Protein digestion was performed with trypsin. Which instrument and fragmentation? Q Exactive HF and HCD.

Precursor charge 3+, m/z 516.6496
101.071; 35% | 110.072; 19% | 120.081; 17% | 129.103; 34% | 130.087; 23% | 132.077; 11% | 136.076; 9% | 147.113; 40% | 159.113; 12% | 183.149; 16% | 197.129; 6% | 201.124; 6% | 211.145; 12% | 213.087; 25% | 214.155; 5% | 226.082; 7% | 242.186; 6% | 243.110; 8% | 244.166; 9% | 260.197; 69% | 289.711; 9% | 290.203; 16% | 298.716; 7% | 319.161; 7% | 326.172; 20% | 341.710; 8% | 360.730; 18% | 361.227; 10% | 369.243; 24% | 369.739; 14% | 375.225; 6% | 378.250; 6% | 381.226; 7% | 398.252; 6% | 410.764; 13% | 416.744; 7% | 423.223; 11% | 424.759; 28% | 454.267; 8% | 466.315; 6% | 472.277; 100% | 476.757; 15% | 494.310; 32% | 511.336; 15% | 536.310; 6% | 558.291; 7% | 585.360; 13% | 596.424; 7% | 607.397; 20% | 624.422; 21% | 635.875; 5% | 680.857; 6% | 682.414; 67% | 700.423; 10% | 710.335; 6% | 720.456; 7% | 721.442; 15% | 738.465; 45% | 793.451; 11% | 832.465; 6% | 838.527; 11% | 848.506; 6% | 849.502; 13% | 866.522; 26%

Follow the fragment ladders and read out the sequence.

The precursor sits at m/z 516.6496 with charge 3+, so the neutral mass is 1546.927 Da.

Take water plus a proton (19.018) as the start and read the y series from the C-terminus:
y1 147.113: +128.095 = K
y2 260.197: +113.084 = L/I
y3 375.225: +115.028 = D
y4 472.277: +97.052 = P
y5 585.360: +113.083 = L/I
y6 682.414: +97.054 = P
Subtract the last y ion from the whole peptide (MH+): 865.52 = residues not identified by this step

The b series is read from the N-terminus and starts from a proton (1.007):
b(n) 398.252: +397.245 = residues not identified by this step
b(n) 511.336: +113.084 = L/I
b(n) 624.422: +113.086 = L/I
b(n) 738.465: +114.043 = N
b(n) 866.522: +128.057 = Q

These steps get as far as [gap 397.245]LLNQPLPDLK, leaving the gaps open. L stands for leucine or isoleucine, which have the same mass.

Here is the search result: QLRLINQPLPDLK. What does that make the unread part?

- QLR: calculated 397.244, observed 397.245
The whole peptide comes to 1546.920 Da, against 1546.927 measured.

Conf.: 99%
What each peak is:
m/z 101.071: a1
m/z 129.103: y1-H2O
m/z 130.087: y1-NH3
m/z 147.113: y1
m/z 183.149: int PL-CO
m/z 211.145: int PL
m/z 213.087: int PD
m/z 214.155: a2
m/z 242.186: y2-H2O
m/z 243.110: int NQ
m/z 260.197: y2
m/z 326.172: int LPD
m/z 341.710: y6 2+
m/z 360.730: b6-H2O 2+
m/z 369.739: b6 2+
m/z 375.225: y3
m/z 381.226: b3-NH3
m/z 398.252: b3
m/z 423.223: int PLPD
m/z 424.759: b7-H2O 2+
m/z 454.267: y4-H2O
m/z 472.277: y4
m/z 494.310: b4-NH3
m/z 511.336: b4
m/z 536.310: int PLPDL
m/z 585.360: y5
m/z 596.424: a5
m/z 607.397: b5-NH3
m/z 624.422: b5
m/z 635.875: b11-H2O 2+
m/z 682.414: y6
m/z 720.456: b6-H2O
m/z 721.442: b6-NH3
m/z 738.465: b6
m/z 793.451: y7-NH3
m/z 838.527: a7
m/z 848.506: b7-H2O
m/z 849.502: b7-NH3
m/z 866.522: b7